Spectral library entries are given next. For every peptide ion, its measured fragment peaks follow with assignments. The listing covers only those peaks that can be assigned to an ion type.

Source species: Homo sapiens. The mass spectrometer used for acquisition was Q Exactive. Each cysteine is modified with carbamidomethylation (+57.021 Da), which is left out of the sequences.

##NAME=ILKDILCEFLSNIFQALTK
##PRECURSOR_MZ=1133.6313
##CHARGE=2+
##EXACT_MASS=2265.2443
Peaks
ion 199.180: 21 a2
ion 201.123: 5 LS internal
ion 227.175: 14 b2
ion 229.118: 7 DI internal
ion 230.149: 6 y2-H2O
ion 242.186: 15 LK internal
ion 244.129: 16 KD internal
ion 248.160: 35 y2
ion 276.134: 7 FQ internal
ion 342.202: 14 DIL internal
ion 347.170: 7 FQA internal
ion 355.270: 9 b3
ion 357.212: 28 LKD internal
ion 361.244: 26 y3
ion 432.281: 42 y4
ion 437.146: 6 CEF internal
ion 442.303: 6 a4
ion 452.286: 14 b4-H2O
ion 470.297: 100 b4
ion 543.317: 8 y5-NH3
ion 550.230: 6 LCEF internal
ion 555.386: 21 a5
ion 560.342: 22 y5
ion 583.381: 58 b5
ion 668.465: 8 a6
ion 696.464: 37 b6
ion 707.407: 36 y6
ion 820.496: 10 y7
ion 856.498: 15 b7
ion 934.539: 18 y8
ion 935.530: 8 y8 isotope
ion 985.540: 16 b8
ion 1020.542: 32 y17²⁺
ion 1021.561: 66 y9
ion 1077.084: 5 y18²⁺
ion 1124.629: 6 precursor-H2O²⁺
ion 1125.118: 10 precursor-NH3²⁺
ion 1245.694: 16 b10
ion 1281.721: 31 y11
ion 1410.765: 27 y12
ion 1553.774: 9 y13-NH3
ion 1559.834: 10 b13
ion 1570.793: 69 y13
ion 1683.876: 49 y14
ion 1796.959: 13 y15
ion 1911.990: 23 y16
Reliability: high, 99%